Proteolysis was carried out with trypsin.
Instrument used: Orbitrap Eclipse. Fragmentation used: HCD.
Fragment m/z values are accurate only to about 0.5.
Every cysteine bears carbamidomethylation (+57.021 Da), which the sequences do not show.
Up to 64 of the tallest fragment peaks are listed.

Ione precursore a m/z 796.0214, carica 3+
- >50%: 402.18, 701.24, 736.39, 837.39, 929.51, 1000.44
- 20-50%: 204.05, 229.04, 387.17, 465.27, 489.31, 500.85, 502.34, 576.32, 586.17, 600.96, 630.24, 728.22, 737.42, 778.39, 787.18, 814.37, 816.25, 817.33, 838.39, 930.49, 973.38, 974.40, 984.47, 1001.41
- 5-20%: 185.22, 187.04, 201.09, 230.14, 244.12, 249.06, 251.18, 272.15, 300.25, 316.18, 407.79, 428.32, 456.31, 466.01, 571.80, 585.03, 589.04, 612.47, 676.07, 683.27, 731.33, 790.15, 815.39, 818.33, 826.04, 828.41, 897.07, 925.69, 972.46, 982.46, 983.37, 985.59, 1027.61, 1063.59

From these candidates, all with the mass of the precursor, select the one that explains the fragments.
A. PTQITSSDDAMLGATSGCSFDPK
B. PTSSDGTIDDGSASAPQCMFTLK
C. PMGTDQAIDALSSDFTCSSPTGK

C, which is PMGTDQAIDALSSDFTCSSPTGK. Matched b and y ion counts: 4 for A, 1 for B and 16 for C.

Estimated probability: 0.99
Assignments: [(204.05, "y2 +GK"), (402.18, "y4 +PT"), (489.31, "y5 +S"), (576.32, "y6 +S"), (736.39, "y7 +C"), (837.39, "y8 +T"), (984.47, "y9 +F"), (787.18, "y15^2"), (229.04, "b2 +PM"), (387.17, "b4 +GT"), (502.34, "b5 +D"), (630.24, "b6 +Q"), (701.24, "b7 +A"), (814.37, "b8 +I"), (929.51, "b9 +D"), (600.96, "b12^2 +ALS"), (826.04, "b16^2"), (683.27, "b7-H2O"), (982.46, "b10-H2O"), (897.07, "b17-H2O^2"), (201.09, "a2"), (972.46, "a10"), (1000.44, "b10 or y19^2"), (790.15, "p-H2O^3"), (737.42, "y7 iso1"), (838.39, "y8 iso1"), (930.49, "b9 iso1"), (985.59, "y9 iso1")]